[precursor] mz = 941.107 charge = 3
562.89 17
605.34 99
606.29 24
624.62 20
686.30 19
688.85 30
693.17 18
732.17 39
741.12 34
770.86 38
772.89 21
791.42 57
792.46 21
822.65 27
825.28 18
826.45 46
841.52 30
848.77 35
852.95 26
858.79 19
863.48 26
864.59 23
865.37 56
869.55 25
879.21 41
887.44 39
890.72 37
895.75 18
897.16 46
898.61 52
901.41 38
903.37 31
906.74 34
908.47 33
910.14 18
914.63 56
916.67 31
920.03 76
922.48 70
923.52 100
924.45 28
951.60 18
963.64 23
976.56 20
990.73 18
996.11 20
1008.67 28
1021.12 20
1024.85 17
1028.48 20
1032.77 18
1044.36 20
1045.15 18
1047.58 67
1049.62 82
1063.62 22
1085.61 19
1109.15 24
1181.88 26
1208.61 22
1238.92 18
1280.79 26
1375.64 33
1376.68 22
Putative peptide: TEPM(ox)AWN(deam)ETADLGLDIGAQGEPLGYR - tentative, 60% / TEPM(ox)AWNETADLGLDIGAQGEPLGYR picked at isotope +1 - doubtful, 15% / anything else - doubtful, 25%
Fragment assignments (best match):
* 605.34 = y(5)
* 606.29 = y(5)+i
* 732.17 = b(6)
* 791.42 = y(7)
* 792.46 = y(7)+i
* 916.67 = b(17)(2+)
* 923.52 = y(18)(2+)
* 976.56 = b(8)
* 990.73 = y(9)
* 1044.36 = b(20)(2+)
* 1047.58 = y(10)
* 1109.15 = b(21)(2+)

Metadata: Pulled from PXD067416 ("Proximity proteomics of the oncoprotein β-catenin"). The sample material stems from Homo sapiens. The sample: strain: HEK293T; material: cells, streptavidin pull-down of biotinylated proteins; genotype: BioID-CTNNB1 fusion, transient; treatment: biotin; dose: 50 µM biotin; time: 18 h biotin labelling; medium: DMEM with 10% fetal bovine serum. For digestion, trypsin was used. The mass spectrometer used was LTQ Orbitrap Velos, with CID as the fragmentation method. MS2 resolution: low (0.5 m/z tolerance).